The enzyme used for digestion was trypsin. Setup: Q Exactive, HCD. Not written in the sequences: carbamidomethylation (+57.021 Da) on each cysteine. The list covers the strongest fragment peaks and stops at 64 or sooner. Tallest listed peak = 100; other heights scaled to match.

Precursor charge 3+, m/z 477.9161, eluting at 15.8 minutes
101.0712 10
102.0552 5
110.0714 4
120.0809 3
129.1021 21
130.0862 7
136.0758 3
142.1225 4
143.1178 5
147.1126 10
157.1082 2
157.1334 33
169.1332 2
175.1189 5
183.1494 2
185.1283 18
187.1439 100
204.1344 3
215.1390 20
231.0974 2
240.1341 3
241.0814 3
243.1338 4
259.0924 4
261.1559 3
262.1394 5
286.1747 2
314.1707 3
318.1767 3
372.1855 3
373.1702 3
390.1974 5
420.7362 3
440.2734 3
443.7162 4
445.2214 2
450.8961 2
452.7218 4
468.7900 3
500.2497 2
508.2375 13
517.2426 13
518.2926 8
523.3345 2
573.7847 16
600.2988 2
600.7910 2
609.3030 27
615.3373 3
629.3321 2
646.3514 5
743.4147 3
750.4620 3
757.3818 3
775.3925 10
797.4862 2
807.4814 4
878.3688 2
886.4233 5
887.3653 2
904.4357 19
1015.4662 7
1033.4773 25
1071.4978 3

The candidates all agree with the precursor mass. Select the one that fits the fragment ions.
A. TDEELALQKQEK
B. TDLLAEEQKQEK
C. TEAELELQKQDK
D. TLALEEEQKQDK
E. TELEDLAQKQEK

D, namely TLALEEEQKQDK. The counts of b and y ions that match are 1 for A, 1 for B, 6 for C, 14 for D and 2 for E.

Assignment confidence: firm
Fragment ions:
y1 +K 147.1126
y2 +D 262.1394
y3 +Q 390.1974
y4 +K 518.2926
y5 +Q 646.3514
y6 +E 775.3925
y7 +E 904.4357
y7 2+ 452.7218
y8 +E 1033.4773
y8 2+ 517.2426
y9 2+ +L 573.7847
y10 2+ +A 609.3030
b2 +TL 215.1390
b3 +A 286.1747
y1-H2O 129.1021
y1-NH3 130.0862
y3-H2O 372.1855
y3-NH3 373.1702
y6-H2O 757.3818
y7-H2O 886.4233
y7-H2O 2+ 443.7162
y8-H2O 1015.4662
y8-H2O 2+ 508.2375
y10-H2O 2+ 600.2988
y10-NH3 2+ 600.7910
a2 187.1439
internal-LA-CO 157.1334
internal-LA 185.1283
internal-EE-CO 231.0974
internal-EE-H2O 241.0814
internal-LE 243.1338
internal-EE 259.0924
internal-ALE 314.1707
imm(Q) 101.0712
imm(E) 102.0552